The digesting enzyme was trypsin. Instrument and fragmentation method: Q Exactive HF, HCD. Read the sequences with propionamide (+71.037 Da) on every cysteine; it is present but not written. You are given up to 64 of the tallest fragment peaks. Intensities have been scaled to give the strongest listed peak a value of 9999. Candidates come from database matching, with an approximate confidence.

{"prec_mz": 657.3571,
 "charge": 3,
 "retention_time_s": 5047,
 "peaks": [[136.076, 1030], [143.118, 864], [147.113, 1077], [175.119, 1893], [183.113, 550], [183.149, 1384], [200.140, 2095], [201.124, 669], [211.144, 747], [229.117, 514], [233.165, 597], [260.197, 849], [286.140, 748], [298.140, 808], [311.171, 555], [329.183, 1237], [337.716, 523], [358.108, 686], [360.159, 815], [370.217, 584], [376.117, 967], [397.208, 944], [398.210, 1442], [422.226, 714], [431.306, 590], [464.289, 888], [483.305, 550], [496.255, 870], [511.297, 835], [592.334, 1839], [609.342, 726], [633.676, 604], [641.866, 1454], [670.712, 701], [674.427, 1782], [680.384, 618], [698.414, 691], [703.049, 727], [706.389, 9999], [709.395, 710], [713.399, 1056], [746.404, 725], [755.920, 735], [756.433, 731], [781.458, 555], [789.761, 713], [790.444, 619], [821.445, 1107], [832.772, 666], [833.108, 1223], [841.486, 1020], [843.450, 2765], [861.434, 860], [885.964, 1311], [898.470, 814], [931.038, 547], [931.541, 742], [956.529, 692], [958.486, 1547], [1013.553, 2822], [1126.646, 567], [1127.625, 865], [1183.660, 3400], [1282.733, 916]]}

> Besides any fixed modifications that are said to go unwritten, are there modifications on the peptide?
No, there is none to report.

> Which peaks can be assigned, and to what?
175.12: y(1)
183.11: b(2)-NH3
183.15: int. PL-CO
200.14: b(2)
201.12: int. DL-CO
211.14: int. PL
229.12: int. DL
311.17: b(3)-H2O
329.18: b(3)
358.11: int. EMD-H2O
360.16: int. MDL
376.12: int. EMD
422.23: y(7)^2+
496.26: y(4)
592.33: y(11)^2+
609.34: y(5)
633.68: y(17)^3+
641.87: y(12)^2+
698.41: y(13)^2+
706.39: y(6)
755.92: y(14)^2+
821.45: y(15)^2+
843.45: y(7)
885.96: y(16)^2+
898.47: b(17)^2+
956.53: y(8)
1013.55: y(9)
1126.65: y(10)
1127.63: b(11)
1183.66: y(11)
1282.73: y(12)

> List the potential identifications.
AKEMDLVGLGLHPLFSSR [99%]